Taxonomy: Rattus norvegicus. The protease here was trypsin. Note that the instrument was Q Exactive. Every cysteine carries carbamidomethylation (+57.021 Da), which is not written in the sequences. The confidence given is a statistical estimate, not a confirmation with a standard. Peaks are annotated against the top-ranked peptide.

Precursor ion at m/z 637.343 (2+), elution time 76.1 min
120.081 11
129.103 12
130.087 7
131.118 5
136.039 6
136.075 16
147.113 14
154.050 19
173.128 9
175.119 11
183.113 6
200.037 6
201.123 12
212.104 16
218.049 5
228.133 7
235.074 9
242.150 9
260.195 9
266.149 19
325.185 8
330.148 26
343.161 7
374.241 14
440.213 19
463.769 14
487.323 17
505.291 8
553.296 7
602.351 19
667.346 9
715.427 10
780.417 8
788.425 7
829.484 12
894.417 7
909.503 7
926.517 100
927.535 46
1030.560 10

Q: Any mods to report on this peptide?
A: Yes, modified as follows: oxidation on M3.

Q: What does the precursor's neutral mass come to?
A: In daltons, 1272.671, from (m/z − 1.00728) × 2.

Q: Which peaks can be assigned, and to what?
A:
  147.113 y1 +K
  260.195 y2 +L
  374.241 y3 +N
  487.323 y4 +L
  602.351 y5 +D
  715.427 y6 +I
  829.484 y7 +N
  926.517 y8 +P
  463.769 y8++
  201.123 b2 +IS
  129.103 y1-H2O
  130.087 y1-NH3
  909.503 y8-NH3
  183.113 b2-H2O
  330.148 b3-H2O
  173.128 a2
  212.104 internal PN
  228.133 internal NI
  235.074 internal SM[Oxidation]
  325.185 internal PNI
  343.161 internal NID
  440.213 internal PNID
  553.296 internal PNIDL

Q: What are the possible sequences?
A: ISM[Oxidation]PNIDLNLK
P(correct): 99%